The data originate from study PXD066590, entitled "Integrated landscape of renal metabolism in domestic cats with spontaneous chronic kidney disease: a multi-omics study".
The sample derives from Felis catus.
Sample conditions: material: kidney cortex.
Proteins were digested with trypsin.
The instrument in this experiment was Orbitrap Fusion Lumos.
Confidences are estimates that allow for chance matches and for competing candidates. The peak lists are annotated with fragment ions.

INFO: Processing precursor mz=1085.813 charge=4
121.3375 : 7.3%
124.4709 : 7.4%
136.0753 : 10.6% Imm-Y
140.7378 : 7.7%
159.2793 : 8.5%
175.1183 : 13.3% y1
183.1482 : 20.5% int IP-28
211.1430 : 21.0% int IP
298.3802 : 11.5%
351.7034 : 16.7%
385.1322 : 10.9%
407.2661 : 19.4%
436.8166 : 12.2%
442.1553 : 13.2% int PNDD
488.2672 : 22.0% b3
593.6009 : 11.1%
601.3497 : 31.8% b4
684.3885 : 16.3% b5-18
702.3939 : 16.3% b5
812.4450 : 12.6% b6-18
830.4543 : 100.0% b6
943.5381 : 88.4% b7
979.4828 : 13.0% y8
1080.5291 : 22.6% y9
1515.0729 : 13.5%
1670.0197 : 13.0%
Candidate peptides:
- [+229.1629]-NGSITQIPILTMPNDDITHPIPDLTGYITEGQIYVDR: low